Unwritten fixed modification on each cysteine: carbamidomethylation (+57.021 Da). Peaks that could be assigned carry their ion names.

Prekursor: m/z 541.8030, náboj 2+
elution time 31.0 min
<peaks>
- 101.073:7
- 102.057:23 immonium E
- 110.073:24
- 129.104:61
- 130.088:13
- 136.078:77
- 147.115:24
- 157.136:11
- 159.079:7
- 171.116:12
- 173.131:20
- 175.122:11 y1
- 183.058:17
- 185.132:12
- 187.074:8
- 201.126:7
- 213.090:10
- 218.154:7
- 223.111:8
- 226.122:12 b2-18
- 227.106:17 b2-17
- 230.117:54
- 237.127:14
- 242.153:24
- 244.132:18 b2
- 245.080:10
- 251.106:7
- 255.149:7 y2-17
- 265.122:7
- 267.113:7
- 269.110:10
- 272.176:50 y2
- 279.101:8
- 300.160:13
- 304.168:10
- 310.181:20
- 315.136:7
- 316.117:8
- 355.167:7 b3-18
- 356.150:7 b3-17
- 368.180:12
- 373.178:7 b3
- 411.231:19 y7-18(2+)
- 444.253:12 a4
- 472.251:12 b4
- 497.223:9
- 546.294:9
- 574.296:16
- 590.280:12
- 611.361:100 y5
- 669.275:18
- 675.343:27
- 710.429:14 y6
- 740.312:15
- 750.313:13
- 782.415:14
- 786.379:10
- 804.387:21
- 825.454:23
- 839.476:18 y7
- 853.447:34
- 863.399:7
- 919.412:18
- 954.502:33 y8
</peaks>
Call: KDEVPIEPR
How sure: secure
Calculated monoisotopic mass: 1081.5768 Da; Bond coverage: 6 of 8; Protein: Citrate synthase (citZ, A0A1D2KCE5); Location: 140-148; Measured neutral mass: 1081.591 Da

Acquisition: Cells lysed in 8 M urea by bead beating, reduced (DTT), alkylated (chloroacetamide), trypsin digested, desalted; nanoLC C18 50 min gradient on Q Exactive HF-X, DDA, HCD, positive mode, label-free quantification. Sample conditions: material: bacterial cells; medium: meat simulation medium; time: exponential growth phase. The proteins underwent trypsin digestion. The mass spectrometer used was Q Exactive HF-X, with HCD as the fragmentation method.